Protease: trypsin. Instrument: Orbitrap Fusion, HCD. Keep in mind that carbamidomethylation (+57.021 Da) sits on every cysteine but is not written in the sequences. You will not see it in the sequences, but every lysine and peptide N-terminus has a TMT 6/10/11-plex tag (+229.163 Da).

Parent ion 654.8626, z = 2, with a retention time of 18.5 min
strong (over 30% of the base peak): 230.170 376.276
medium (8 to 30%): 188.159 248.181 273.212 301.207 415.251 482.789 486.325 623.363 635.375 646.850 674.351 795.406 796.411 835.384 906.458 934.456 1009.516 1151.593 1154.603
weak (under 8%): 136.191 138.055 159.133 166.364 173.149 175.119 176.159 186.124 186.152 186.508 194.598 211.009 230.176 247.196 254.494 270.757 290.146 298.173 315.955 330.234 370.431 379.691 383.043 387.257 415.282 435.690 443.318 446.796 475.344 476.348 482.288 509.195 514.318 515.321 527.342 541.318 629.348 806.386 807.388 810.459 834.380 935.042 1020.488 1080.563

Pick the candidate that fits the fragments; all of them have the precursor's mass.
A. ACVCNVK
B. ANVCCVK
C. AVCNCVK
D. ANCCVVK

ANVCCVK, choice B. b and y ions that find a matching peak: 4 for A, 9 for B, 6 for C and 5 for D.

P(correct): 99%
Fragment assignments: 230.170: tag ion | 273.212: a1 | 301.207: b1 | 376.276: y1 | 387.257: a2 | 415.251: b2 | 475.344: y2 | 486.325: a3 | 514.318: b3 | 635.375: y3 | 674.351: b4 | 795.406: y4 | 806.386: a5 | 834.380: b5